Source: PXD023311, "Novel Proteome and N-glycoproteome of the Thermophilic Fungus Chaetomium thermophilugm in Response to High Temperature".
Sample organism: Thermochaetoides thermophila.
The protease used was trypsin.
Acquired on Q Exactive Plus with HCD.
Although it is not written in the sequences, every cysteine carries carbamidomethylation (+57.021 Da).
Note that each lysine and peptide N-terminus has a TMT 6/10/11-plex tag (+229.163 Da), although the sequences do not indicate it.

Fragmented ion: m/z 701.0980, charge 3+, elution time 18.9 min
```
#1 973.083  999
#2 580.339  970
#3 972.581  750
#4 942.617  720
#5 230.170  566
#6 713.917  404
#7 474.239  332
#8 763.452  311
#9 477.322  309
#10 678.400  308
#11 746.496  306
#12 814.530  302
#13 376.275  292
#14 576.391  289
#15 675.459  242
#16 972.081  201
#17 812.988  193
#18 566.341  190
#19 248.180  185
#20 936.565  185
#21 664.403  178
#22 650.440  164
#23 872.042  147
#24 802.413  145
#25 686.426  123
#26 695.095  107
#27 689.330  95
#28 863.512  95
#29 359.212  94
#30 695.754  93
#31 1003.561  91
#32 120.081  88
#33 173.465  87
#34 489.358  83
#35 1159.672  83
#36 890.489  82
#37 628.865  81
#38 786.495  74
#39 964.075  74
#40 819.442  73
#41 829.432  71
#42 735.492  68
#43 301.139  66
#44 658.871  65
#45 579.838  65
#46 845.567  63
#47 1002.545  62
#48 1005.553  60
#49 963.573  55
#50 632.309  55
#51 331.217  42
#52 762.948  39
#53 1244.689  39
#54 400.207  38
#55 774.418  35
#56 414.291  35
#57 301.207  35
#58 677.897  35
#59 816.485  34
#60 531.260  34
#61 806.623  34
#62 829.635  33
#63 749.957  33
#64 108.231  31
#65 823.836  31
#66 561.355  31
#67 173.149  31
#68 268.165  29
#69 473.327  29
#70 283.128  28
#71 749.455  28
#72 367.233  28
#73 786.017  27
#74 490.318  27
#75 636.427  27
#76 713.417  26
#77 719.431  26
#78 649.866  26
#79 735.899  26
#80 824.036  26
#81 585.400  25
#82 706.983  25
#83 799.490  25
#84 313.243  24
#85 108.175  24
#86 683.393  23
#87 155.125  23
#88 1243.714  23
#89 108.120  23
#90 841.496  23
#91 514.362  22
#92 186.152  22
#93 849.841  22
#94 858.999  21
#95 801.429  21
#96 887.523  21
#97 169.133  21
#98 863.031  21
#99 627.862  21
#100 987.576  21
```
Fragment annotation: 580.34 (b7^2+), 942.62 (y7), 230.17 (tag ion), 713.92 (b10^2+), 474.24 (b2), 763.45 (b11^2+), 477.32 (y2), 678.40 (b9^2+), 746.50 (y5), 814.53 (y12^2+), 376.28 (y1), 576.39 (y3), 675.46 (y4), 812.99 (b12^2+), 650.44 (y8^2+), 872.04 (y13^2+), 802.41 (b6), 695.10 (precursor-H2O^3+), 689.33 (b5), 863.51 (b13^2+), 359.21 (b1), 1159.67 (b7), 628.87 (b8^2+), 735.49 (y10^2+), 845.57 (y6), 632.31 (b4), 331.22 (a1), 774.42 (a6), 531.26 (b3), 268.17 (internal PVA), 367.23 (internal PVAV), 786.02 (y11^2+), 706.98 (y9^2+), 863.03 (y13-H2O^2+)
Best match: EDGTGLKPVAVVTK
Match confidence: 99%
PTMs: only the fixed ones
Elemental formula: C86[13C]12H168N19[15N]3O27
Calculated monoisotopic mass: 2100.2763 Da
Backbone bonds with an ion: 13 of 13
Precursor neutral mass: 2100.272 Da
Order taken from the database: none